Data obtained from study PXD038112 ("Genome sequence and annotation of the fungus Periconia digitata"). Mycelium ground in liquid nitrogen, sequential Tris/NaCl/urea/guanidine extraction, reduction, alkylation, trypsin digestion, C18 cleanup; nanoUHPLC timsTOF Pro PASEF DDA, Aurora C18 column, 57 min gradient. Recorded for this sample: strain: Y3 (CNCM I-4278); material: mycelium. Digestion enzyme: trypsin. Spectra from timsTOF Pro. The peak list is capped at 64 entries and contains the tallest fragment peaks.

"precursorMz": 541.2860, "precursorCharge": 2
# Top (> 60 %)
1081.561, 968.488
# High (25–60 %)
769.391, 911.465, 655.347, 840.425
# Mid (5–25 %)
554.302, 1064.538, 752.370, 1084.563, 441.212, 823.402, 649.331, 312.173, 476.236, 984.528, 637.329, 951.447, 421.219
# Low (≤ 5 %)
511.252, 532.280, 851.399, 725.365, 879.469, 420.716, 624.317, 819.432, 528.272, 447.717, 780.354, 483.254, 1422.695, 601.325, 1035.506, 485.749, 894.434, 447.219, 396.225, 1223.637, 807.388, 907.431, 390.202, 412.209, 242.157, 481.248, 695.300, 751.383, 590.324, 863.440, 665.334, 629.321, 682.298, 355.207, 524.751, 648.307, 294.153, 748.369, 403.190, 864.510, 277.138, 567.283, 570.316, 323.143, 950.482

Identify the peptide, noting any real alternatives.
IGAANTLEHR (prob. 99%)

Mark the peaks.
y(2)+ (312.17) | y(7)-NH3++ (412.21) | y(7)++ (420.72) | y(3)+ (441.21) | y(8)-NH3++ (447.72) | y(9)-NH3++ (476.24) | b(6)-NH3+ (511.25) | b(6)+ (528.27) | precursor-H2O++ (532.28) | y(4)+ (554.30) | y(5)-H2O+ (637.33) | y(5)+ (655.35) | y(6)-H2O+ (751.38) | y(6)-NH3+ (752.37) | y(6)+ (769.39) | y(7)-NH3+ (823.40) | y(7)+ (840.43) | y(8)-NH3+ (894.43) | y(8)+ (911.47) | y(9)-H2O+ (950.48) | y(9)-NH3+ (951.45) | y(9)+ (968.49) | precursor+ (1081.56)

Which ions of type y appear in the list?
y2, y3, y4, y5, y6, y7, y8 and y9.

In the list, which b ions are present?
b6.

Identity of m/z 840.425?
Identity of m/z 840.425: y(7)+ - the last 7 residues (ANTLEHR), charge 1+.

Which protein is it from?
Inorganic pyrophosphatase (PDIGIT_LOCUS2079, A0A9W4U635), residues 98 to 107.